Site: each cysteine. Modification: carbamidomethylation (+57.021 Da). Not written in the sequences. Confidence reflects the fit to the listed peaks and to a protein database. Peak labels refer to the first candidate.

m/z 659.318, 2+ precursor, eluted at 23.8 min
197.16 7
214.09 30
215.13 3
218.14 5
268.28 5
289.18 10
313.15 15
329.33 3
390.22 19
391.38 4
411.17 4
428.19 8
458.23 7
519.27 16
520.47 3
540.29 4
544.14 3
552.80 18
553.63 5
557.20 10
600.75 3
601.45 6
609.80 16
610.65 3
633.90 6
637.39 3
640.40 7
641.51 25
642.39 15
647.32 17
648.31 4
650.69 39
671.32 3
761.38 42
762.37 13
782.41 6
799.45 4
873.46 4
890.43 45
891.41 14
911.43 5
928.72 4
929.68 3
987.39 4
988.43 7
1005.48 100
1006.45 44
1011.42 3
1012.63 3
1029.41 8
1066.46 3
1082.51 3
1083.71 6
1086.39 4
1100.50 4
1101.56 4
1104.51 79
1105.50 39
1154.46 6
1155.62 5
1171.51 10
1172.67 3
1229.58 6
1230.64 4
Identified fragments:
y2 +AK: 218.14
y3 +A: 289.18
y4 +T: 390.22
y5 +E: 519.27
y6 +Q: 647.32
y7 +N: 761.38
y8 +E: 890.43
y9 +D: 1005.48
y10 +V: 1104.51
y10(2+): 552.80
y11(2+) +N: 609.80
b2 +VN: 214.09
b3 +V: 313.15
b4 +D: 428.19
b5 +E: 557.20
b6 +N: 671.32
b7 +Q: 799.45
b9 +ET: 1029.41
b10 +A: 1100.50
b11 +A: 1171.51
y8-17: 873.46
y9-18: 987.39
y9-17: 988.43
y10-18: 1086.39
b2-17: 197.16
b4-17: 411.17
b5-17: 540.29
b7-17: 782.41
b8-17: 911.43
b9-18: 1011.42
b10-18: 1082.51
b11-17: 1154.46
parent-18(2+): 650.69
y4 M+1: 391.38
y6 M+1: 648.31
y7 M+1: 762.37
y8 M+1: 891.41
y9 M+1: 1006.45
y10 M+1: 1105.50
b11-17 M+1: 1155.62
b11 M+1: 1172.67
Top candidate: VNVDENQETAAK
Conf.: 0.99
Calculated mass: 1316.6208 Da | Source protein: Thioredoxin (HNR31_000484, A0A7V9Z462) | Location: 55-66 | Stretches of unproven order: none

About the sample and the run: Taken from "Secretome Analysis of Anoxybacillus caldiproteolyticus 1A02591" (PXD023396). The origin of the sample is Thermaerobacillus caldiproteolyticus. Recorded for this sample: strain: 1A02591; material: culture supernatant (secretome); medium: casein medium (0.3% casein, 0.2% yeast extract, artificial seawater, pH 7.5); time: 12 h growth at 55°C; extract: TCA/acetone precipitated proteins, trypsin digest; genome: JAEILW000000000. Enzyme used for proteolysis: trypsin. For these measurements the instrument was LTQ Orbitrap Elite and fragmentation was done by CID. MS2 resolution: low (0.5 m/z tolerance).